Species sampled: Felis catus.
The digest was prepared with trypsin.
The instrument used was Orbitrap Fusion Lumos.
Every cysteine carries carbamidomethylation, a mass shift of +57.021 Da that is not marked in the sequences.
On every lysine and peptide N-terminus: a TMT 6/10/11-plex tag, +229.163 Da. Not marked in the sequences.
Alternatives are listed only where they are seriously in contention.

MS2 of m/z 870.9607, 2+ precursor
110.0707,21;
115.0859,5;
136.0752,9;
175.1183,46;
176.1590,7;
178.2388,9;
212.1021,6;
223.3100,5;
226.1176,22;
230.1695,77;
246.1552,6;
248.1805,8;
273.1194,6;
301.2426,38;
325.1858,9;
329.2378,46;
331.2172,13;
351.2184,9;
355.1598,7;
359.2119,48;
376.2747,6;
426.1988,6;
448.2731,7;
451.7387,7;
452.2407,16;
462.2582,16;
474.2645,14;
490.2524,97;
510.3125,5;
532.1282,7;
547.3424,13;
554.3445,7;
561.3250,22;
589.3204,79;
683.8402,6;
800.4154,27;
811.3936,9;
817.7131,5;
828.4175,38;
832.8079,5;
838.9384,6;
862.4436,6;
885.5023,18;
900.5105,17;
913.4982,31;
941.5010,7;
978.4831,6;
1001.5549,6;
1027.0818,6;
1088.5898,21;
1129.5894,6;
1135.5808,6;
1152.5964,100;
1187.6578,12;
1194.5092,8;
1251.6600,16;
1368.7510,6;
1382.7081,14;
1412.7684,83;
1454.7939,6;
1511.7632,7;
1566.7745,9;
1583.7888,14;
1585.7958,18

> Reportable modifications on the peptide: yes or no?
No, there is none to report.

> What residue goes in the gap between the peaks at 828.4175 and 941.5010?
The gap equals 113.0835 and corresponds to leucine or isoleucine (L/I), which has a residue mass of 113.0841.

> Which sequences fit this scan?
EMVPNIPQEALDR (confident, 99%)

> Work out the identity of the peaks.
175.1183 y1, 212.1021 int(PN), 226.1176 int(PQ), 230.1695 whole tag, 273.1194 y2-NH3, 325.1858 int(PNI), 331.2172 a1, 355.1598 int(PQE), 359.2119 b1, 426.1988 int(PQEA), 462.2582 a2, 474.2645 y4, 490.2524 b2, 561.3250 a3, 589.3204 b3, 800.4154 b5, 811.3936 y7-NH3, 828.4175 y7, 862.4436 precursor-NH3++, 885.5023 a6, 913.4982 b6, 941.5010 y8, 1152.5964 y10, 1251.6600 y11, 1382.7081 y12
Probably mixed in: VPQVSTPTLVEVSR, 2+, precursor 871.01. Ions: 554.3445 b3, 900.5105 y8, 1001.5549 y9, 1088.5898 y10, 1187.6578 y11, 1412.7684 y13